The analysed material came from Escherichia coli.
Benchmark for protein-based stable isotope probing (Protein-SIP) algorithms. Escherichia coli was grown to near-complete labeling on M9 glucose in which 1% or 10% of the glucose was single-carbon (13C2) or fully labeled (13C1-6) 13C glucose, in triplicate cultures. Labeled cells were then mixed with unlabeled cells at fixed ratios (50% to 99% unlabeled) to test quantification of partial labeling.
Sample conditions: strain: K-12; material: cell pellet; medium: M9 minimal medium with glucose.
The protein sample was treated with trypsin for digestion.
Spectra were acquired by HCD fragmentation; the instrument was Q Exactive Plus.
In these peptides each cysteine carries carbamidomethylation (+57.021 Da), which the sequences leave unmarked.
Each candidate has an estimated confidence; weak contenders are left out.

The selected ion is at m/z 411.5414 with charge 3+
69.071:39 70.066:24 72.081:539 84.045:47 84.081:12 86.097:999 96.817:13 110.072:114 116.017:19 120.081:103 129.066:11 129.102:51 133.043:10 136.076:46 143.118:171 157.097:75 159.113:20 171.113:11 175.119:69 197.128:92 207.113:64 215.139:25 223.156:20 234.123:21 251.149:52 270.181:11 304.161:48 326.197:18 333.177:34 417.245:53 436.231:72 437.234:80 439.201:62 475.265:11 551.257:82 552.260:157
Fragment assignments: {"84.045": "immonium E-H2O", "86.097": "immonium L/I", "110.072": "immonium H", "133.043": "immonium C(cam)", "136.076": "immonium Y", "175.119": "y1", "215.139": "a2", "223.156": "LH-CO internal", "251.149": "LH internal", "304.161": "y2", "417.245": "y3", "439.201": "y6^2+", "475.265": "b4-H2O"}
Sequences that fit:
1) ELLHYCLER (98%)
PTMs: only the fixed ones
Formula: C54H85N15O16S
Monoisotopic mass: 1231.6019 Da
Explained intensity: 48%
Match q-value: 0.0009
Measured neutral mass: 1231.602 Da